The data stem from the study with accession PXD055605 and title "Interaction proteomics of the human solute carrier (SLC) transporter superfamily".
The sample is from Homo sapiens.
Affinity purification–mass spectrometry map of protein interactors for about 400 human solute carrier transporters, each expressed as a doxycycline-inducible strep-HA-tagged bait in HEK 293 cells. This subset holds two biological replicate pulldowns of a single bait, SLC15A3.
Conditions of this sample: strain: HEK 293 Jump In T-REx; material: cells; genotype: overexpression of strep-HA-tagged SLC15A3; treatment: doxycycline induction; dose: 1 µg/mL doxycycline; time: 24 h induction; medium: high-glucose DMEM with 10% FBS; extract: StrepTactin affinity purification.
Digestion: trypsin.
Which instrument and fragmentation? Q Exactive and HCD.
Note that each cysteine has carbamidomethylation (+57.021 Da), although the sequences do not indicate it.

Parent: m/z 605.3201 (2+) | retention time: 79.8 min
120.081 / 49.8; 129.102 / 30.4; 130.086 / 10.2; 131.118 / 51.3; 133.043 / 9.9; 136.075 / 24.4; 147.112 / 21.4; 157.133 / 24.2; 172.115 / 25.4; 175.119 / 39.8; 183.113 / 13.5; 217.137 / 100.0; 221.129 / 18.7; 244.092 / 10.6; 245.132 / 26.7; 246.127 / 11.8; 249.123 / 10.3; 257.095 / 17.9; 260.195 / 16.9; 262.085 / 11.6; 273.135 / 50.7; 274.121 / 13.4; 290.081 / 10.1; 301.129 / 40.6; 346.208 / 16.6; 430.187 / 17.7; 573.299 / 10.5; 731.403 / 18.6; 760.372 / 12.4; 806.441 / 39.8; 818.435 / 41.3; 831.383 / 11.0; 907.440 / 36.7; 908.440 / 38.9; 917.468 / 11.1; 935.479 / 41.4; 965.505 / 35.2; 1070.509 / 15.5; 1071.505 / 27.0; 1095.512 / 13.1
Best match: MLFSGTNIAAGK
How sure: 0.99
Other candidates: none
PTMs: none | Formula: C53H88N14O16S | Theoretical neutral mass: 1208.6223 Da | Error: +2.7 ppm | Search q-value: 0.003 | Observed mass: 1208.626 Da | Residues the ladder does not order: M1-L2, G5-I8, A9-G11
Fragment assignments:
immonium F 120.081
y1-H2O 129.102
y1-NH3 130.086
y1 147.112
a2 217.137
b2 245.132
y4 346.208
y8 731.403
y9 818.435
y10 965.505